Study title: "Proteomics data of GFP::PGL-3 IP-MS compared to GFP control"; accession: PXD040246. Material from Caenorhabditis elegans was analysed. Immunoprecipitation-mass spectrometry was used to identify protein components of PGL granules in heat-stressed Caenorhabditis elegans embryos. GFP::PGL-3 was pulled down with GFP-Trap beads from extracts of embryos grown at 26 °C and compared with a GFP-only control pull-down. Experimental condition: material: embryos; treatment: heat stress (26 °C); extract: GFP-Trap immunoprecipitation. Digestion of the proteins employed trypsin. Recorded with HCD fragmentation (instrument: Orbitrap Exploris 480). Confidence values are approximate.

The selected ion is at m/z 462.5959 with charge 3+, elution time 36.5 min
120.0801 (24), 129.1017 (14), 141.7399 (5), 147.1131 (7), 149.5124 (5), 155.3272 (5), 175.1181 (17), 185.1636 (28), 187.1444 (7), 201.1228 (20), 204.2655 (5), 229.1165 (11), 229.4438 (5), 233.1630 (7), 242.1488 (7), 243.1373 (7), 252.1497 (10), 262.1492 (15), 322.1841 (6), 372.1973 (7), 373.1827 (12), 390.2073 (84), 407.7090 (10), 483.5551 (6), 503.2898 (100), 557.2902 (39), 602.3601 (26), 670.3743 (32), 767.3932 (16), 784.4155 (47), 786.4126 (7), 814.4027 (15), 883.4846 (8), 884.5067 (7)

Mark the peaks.
175.12 (y_1 +R), 262.15 (y_2 +S), 390.21 (y_3 +Q), 503.29 (y_4 +L), 252.15 (y_4++), 602.36 (y_5 +V), 557.29 (b_5), 670.37 (b_6 +L), 784.42 (b_7 +N), 883.48 (b_8 +V), 372.20 (y_3-H2O), 373.18 (y_3-NH3), 767.39 (b_7-NH3), 201.12 (int DL-CO), 229.12 (int DL), 242.15 (int LQ)

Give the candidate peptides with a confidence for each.
KLEADLNVLQSR [99%]

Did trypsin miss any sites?
After K1; 1 in total.

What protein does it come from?
Intermediate filament protein ifa-3 (ifa-3, Q21065), residues 98 to 109.